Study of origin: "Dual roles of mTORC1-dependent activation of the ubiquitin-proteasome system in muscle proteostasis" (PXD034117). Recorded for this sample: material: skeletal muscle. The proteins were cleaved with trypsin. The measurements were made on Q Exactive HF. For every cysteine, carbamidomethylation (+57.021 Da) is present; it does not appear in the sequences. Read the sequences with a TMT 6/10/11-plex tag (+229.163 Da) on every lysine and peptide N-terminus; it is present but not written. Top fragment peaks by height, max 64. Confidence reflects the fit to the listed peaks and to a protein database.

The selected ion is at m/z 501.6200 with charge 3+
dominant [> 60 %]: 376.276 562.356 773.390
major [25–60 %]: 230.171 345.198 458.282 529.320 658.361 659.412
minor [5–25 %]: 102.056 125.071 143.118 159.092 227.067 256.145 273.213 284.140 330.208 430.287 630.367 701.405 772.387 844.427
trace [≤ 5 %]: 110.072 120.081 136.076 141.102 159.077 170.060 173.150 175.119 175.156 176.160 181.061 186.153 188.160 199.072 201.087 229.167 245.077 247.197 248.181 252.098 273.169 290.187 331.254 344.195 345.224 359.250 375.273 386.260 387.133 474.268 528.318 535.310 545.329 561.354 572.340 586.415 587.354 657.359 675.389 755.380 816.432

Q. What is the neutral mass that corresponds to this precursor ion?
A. Subtract 1.00728 from the m/z and multiply the result by 3: 1501.838 Da.

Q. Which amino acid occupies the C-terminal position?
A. That is lysine (K).

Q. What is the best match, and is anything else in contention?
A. DLAEDAPWK [highly likely, 90%]

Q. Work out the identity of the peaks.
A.
ion	m/z
y1 +K	376.276
y2 +W	562.356
y3 +P	659.412
y3(2+)	330.208
b1 +D	345.198
b2 +L	458.282
b3 +A	529.320
b4 +E	658.361
b5 +D	773.390
b6 +A	844.427
y1-NH3	359.250
y2-NH3	545.329
y2-NH3(2+)	273.169
b5-H2O	755.380
a2	430.287
a4	630.367
a6	816.432
int AE	201.087
int ED-H2O	227.067
int ED	245.077
int PW-CO	256.145
int PW	284.140
imm(E)	102.056
imm(W)	159.092
whole tag	230.171

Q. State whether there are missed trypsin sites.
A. No missed cleavages.

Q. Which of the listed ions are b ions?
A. b1, b2, b3, b4, b5 and b6.

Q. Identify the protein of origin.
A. Filamin-A (Flna, Q8BTM8), residues 34 to 42; the same sequence is also encoded elsewhere (other genes: 2).